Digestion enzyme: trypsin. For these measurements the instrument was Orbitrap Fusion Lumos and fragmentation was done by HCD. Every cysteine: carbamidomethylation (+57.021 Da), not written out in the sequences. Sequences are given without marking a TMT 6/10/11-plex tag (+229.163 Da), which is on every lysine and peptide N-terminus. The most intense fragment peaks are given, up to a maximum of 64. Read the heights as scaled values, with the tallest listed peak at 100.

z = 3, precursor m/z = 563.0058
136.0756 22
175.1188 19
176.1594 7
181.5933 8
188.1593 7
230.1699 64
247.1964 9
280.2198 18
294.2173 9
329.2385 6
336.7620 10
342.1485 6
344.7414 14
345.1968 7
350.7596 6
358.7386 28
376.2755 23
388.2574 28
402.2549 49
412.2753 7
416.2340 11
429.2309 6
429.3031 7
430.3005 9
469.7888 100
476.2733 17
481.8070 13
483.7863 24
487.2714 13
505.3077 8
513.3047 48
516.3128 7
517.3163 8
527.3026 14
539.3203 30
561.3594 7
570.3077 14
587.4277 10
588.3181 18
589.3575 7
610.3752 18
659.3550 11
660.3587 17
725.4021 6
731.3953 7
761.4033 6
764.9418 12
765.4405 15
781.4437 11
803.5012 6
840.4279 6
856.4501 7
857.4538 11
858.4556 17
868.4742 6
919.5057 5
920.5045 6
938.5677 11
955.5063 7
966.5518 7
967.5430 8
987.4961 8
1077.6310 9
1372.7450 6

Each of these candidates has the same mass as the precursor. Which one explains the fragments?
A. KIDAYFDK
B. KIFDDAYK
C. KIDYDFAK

B. Matched fragment ions of the b and y series: 5 for A, 11 for B and 5 for C.

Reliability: 99%
Explained peaks: 376.2755 y1 | 610.3752 y3 | 725.4021 y4 | 840.4279 y5 | 987.4961 y6 | 587.4277 b1 | 294.2173 b1^2 | 350.7596 b2^2 | 481.8070 b4^2 | 1077.6310 b5 | 539.3203 b5^2 | 136.0756 imm. Y | 230.1699 intact tag
Likely co-fragmented peptide: DAATAAPPQDLLDR, 3+, precursor 561.64. Ions: 175.1188 y1 | 416.2340 b2 | 487.2714 b3 | 516.3128 y4 | 588.3181 b4 | 659.3550 b5 | 856.4501 y7